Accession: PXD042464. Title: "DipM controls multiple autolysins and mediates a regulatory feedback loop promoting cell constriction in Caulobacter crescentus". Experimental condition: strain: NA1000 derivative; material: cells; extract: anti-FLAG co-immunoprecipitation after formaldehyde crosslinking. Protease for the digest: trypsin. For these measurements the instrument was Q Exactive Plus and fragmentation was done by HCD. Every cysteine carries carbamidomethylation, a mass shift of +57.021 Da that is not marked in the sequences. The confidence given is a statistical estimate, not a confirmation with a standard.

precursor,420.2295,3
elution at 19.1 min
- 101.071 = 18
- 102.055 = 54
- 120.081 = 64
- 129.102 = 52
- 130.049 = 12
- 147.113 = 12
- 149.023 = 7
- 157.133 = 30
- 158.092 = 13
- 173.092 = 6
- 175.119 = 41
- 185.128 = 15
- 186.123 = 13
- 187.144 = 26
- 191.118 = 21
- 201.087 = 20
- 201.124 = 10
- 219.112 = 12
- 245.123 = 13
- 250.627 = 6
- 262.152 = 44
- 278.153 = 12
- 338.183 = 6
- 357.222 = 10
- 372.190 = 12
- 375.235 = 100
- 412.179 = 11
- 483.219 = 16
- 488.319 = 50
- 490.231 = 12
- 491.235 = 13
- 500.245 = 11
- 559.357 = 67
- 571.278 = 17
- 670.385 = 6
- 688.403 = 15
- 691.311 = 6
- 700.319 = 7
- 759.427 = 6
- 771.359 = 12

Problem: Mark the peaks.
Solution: 375.235 -> y3 | 559.357 -> y5 | 102.055 -> immonium E | 488.319 -> y4 | 262.152 -> y2 | 175.119 -> y1 | 157.133 -> internal AI-CO | 201.087 -> internal AE | 101.071 -> immonium Q | 571.278 -> b6 | 483.219 -> b5-NH3 | 688.403 -> y6 | 185.128 -> internal AI | 158.092 -> y1-NH3 | 245.123 -> y2-NH3 | 186.123 -> b2 | 372.190 -> b4 | 771.359 -> b8 | 500.245 -> b5 | 357.222 -> y3-H2O | 201.124 -> internal LS | 700.319 -> b7 | 759.427 -> y7 | 173.092 -> internal AE-CO | 250.627 -> b5++ | 670.385 -> y6-H2O

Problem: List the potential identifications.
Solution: GKDAQAEAILSR, probability 0.99

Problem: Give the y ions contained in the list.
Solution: y1, y2, y3, y4, y5, y6 and y7.

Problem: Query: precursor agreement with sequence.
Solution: The theoretical value, m/z 420.2298, yields a relative error of -0.8 ppm.

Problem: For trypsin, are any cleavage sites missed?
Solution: The missed-cleavage count is 1, with no cut after K2.

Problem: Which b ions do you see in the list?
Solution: b2, b4, b5, b6, b7 and b8.